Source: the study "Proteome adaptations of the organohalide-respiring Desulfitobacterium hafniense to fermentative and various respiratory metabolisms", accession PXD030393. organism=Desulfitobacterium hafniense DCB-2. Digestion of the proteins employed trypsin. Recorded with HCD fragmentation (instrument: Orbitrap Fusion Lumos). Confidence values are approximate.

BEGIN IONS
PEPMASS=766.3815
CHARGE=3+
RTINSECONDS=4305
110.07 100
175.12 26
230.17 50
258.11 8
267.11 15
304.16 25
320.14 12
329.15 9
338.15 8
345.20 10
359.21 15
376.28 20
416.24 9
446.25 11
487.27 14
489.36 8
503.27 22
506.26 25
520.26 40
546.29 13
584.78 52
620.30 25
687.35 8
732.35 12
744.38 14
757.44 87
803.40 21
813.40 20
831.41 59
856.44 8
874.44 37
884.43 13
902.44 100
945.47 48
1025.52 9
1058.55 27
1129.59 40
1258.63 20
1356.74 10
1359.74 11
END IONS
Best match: [TMT6plex]-ESGPSGSAHEAIAAAGEIEER (firm)
Modifications: a TMT 6/10/11-plex tag on the N-terminus | Calculated mass: 2296.1134 Da | Share of listed intensity explained: 74% | Bond coverage: 15 of 20 | Protein: Sodium:solute symporter (Dhaf_1927, B8FR52) | Position in protein: 461-481 | Organism: Desulfitobacterium hafniense
Assigned peaks:
mz,ion
110.07,H immonium
902.44,b8
831.41,b7
584.78,b10++
230.17,intact tag
945.47,y9
1129.59,y11
520.26,b9++
1058.55,y10
175.12,y1
304.16,y2
620.30,b11++
503.27,b3
1258.63,y12
813.40,b7-H2O
359.21,b1
267.11,internal HE
744.38,b6
546.29,y4
884.43,b8-H2O
320.14,internal AHE-H2O
732.35,y6
446.25,b2
329.15,internal SGPS
258.11,internal AGE
338.15,internal AHE
687.35,b5